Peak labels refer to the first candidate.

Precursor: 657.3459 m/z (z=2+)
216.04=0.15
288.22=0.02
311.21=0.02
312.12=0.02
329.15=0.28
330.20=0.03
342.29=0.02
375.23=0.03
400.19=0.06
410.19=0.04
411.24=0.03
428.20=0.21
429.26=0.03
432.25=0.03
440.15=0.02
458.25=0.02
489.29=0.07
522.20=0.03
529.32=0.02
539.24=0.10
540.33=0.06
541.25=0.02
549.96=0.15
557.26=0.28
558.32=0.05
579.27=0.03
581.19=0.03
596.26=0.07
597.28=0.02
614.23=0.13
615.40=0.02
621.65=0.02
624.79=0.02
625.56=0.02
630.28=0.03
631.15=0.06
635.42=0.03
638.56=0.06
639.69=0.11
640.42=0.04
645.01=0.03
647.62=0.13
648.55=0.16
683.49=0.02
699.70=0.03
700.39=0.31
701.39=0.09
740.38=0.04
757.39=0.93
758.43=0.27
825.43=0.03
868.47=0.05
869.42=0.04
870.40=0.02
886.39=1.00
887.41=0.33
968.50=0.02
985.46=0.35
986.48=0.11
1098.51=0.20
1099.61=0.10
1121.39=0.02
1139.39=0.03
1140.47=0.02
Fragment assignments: 288.22 [y2+ +IR], 375.23 [y3+ +S], 432.25 [y4+ +G], 489.29 [y5+ +G], 700.39 [y7+ +PN], 757.39 [y8+ +G], 886.39 [y9+ +E], 985.46 [y10+ +V], 1098.51 [y11+ +L], 549.96 [y11++], 216.04 [b2+ +SQ], 329.15 [b3+ +L], 428.20 [b4+ +V], 557.26 [b5+ +E], 614.23 [b6+ +G], 825.43 [b8+ +PN], 1139.39 [b12+], 740.38 [y8-NH3+], 868.47 [y9-H2O+], 311.21 [b3-H2O+], 410.19 [b4-H2O+], 539.24 [b5-H2O+], 596.26 [b6-H2O+], 400.19 [a4+], 529.32 [a5+], 648.55 [p-H2O++], 429.26 [b4+ isotope], 558.32 [b5+ isotope], 615.40 [b6+ isotope], 701.39 [y7+ isotope], 758.43 [y8+ isotope], 887.41 [y9+ isotope], 986.48 [y10+ isotope], 1099.61 [y11+ isotope], 1140.47 [b12+ isotope]
Best hit: SQLVEGPNGGSIR
Conf.: almost certain, 99%
Lower-ranked matches: n/a
Formula: C54H92N18O20
Share of listed intensity explained: 85%
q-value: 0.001
Species: Pisum sativum

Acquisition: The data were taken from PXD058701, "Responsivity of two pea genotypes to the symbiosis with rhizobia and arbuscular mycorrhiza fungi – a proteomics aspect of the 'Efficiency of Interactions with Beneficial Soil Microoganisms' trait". Taxonomy: Lathyrus oleraceus. The study compares root proteome responses of a highly symbiotically responsive pea genotype (k-8274) and a low-responsive genotype (k-3358) grown in non-sterile soil. Plants were left uninoculated, given mineral nitrogen, inoculated with rhizobia, or co-inoculated with rhizobia and arbuscular mycorrhizal fungi, and roots were harvested after four weeks. This deposit holds only a subset of runs (control and rhizobia plus AMF). The sample: strain: k-8274 (cv. Vendevil, highly responsive); material: root; treatment: Rhizobium leguminosarum bv. viciae RCAM 1026 + arbuscular mycorrhizal fungi; time: 4 weeks growth; medium: non-sterile soil. Protein digestion was performed with trypsin. The mass spectrometer used was LTQ Orbitrap, with CID as the fragmentation method. Low-resolution MS/MS; allow 0.5 m/z on fragment masses.